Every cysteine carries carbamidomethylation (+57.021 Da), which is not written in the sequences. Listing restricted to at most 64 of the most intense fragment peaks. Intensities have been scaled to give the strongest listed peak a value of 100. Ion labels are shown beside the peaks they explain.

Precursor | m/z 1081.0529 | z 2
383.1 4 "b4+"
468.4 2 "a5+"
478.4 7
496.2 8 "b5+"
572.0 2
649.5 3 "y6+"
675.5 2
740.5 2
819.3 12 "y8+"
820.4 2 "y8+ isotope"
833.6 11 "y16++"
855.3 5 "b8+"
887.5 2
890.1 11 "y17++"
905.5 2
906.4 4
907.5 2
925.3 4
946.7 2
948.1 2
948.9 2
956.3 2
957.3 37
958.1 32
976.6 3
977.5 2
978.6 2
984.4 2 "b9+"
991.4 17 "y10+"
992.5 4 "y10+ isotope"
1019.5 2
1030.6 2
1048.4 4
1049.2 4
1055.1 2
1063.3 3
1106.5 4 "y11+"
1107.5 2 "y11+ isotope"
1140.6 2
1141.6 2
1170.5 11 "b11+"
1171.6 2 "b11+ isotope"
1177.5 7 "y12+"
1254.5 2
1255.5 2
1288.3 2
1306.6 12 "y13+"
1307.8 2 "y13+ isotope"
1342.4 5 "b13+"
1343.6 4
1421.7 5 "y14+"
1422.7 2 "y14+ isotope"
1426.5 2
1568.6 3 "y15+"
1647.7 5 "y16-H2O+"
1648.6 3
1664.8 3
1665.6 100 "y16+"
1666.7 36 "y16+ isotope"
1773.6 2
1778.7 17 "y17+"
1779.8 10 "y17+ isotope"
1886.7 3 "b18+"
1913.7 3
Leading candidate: TPAILPFDEADGDGLNFLAGK (prob. 99%)
Mods: none; Elemental formula: C98H149N23O32; Mass error: +8.0 ppm; Bonds covered: 11 of 20; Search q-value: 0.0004; Neutral mass: 2160.091 Da; Order not fixed by the main ion series: T1-I4, G12-D13, G14-L15, N16-L18, A19-K21

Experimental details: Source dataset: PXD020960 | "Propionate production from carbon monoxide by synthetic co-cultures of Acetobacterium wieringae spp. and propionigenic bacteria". Species listed for the study: Acetobacterium wieringae and Anaerotignum neopropionicum DSM 3847. The study asks how a synthetic co-culture of the carboxydotrophic acetogen Acetobacterium wieringae strain JM and the propionigenic Anaerotignum neopropionicum converts carbon monoxide into propionate. Co-cultures grown on CO with acetate were sampled for proteomics at the acetogenic phase (day 4) and at later propionigenic phases (days 11 and 15); gel lanes were cut into slices and measured separately. The digesting enzyme was trypsin. MS instrument: LTQ Orbitrap | fragmentation: CID. The fragment scans are low resolution (about ±0.5 m/z).